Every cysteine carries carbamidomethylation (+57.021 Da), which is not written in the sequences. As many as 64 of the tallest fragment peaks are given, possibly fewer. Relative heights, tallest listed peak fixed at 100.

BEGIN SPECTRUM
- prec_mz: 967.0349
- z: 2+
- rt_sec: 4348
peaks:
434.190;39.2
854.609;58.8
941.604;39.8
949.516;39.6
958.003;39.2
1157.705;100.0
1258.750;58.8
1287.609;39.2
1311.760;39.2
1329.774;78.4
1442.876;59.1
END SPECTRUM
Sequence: QSGAFLATSESLILQLVR (0.90)
Chemical formula: C86H145N23O27
Theoretical neutral mass: 1932.0680 Da
Precursor error: -6.6 ppm
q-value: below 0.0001
Protein match: Isochorismatase domain-containing protein 2A (Isoc2a, P85094)
Taxon: Mus musculus
Order not shown by the fragments: Q1-F5, S9-S11, L12-R18
Ions assigned:
mz,ion
854.609,y7
1157.705,y10
1258.750,y11
1329.774,y12
1442.876,y13
1311.760,y12-H2O

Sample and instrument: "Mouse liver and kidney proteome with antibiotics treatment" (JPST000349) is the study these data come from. Species sampled: Mus musculus. The sample: material: liver. Digest: trypsin. These spectra were measured on TripleTOF 5600.